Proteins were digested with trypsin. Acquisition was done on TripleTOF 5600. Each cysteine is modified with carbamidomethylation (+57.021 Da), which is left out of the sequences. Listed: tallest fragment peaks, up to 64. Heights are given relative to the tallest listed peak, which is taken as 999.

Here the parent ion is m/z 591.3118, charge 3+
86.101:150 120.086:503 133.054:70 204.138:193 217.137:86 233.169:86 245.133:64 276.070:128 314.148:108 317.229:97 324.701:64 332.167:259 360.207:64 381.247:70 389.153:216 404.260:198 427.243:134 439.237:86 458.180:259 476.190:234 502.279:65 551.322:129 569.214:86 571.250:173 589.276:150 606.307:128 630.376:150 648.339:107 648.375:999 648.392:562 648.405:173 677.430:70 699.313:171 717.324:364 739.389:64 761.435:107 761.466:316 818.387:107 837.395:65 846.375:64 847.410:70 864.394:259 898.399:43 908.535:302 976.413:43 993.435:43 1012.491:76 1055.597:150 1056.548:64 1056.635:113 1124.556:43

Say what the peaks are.
204.138 y(2) | 404.260 y(4) | 551.322 y(5) | 648.375 y(6) | 761.466 y(7) | 908.535 y(8) | 1055.597 y(9) | 276.070 b(2) | 389.153 b(3) | 476.190 b(4) | 589.276 b(5) | 717.324 b(6) | 864.394 b(7) | 1124.556 b(9) | 630.376 y(6)-H2O | 458.180 b(4)-H2O | 571.250 b(5)-H2O | 699.313 b(6)-H2O | 846.375 b(7)-H2O | 993.435 b(8)-H2O | 217.137 int(PF-CO) | 245.133 int(PF) | 332.167 int(PFS)

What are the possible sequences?
- CDISLQFFLPFSLGK, 0.99

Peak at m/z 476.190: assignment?
m/z 476.190: b(4), the first 4 residues (CDIS), charge 1+.

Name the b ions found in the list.
b2, b3, b4, b5, b6, b7 and b9.

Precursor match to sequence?
+6.8 ppm, based on a calculated m/z of 591.3078.